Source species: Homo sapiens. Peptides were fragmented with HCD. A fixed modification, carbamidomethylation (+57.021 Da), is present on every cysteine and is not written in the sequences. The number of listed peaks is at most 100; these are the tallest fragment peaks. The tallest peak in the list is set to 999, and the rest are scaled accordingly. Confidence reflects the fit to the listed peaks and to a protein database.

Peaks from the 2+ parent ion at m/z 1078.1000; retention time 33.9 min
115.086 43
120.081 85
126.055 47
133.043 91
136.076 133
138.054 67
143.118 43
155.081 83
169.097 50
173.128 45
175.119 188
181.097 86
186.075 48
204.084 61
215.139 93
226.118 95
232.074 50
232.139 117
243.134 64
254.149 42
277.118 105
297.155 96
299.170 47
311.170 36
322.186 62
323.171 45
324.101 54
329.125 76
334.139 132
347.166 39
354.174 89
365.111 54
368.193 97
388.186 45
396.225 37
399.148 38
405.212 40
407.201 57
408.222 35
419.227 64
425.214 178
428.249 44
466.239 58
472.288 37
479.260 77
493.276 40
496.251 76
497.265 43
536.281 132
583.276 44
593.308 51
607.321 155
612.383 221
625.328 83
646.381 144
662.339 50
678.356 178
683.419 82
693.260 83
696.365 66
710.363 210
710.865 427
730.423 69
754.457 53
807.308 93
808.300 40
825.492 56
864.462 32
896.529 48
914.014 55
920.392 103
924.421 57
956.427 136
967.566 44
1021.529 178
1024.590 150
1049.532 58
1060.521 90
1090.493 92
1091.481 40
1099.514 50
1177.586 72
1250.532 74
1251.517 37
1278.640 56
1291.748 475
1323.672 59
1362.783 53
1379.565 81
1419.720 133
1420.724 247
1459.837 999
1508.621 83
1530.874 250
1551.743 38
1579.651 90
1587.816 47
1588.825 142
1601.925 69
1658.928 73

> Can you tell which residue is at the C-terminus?
Arginine, written R.

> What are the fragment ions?
internal GP (155.08), internal PA (169.10), a2 (173.13), y1 (175.12), internal AGP (226.12), b3-H2O (254.15), internal AGPA (297.16), internal GLGA (299.17), b4-H2O (311.17), internal PAPG (323.17), internal PAGAA (368.19), internal PGLGA (396.23), b5-H2O (408.22), b6-H2O (479.26), internal PAPGLG (493.28), b7-H2O (536.28), b8-H2O (607.32), y6 (612.38), b8 (625.33), y15^2 (646.38), b9-H2O (678.36), y7 (683.42), b9 (696.37), y17^2 (730.42), y8 (754.46), y9 (825.49), b11 (864.46), y10 (896.53), y22^2 (914.01), y11 (967.57), y12 (1024.59), y15 (1291.75), y16 (1362.78), y17 (1459.84), y18 (1530.87), y20 (1658.93)

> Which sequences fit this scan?
SLAGPAGAAPAPGLGAAAAAPGALVR, probability 99%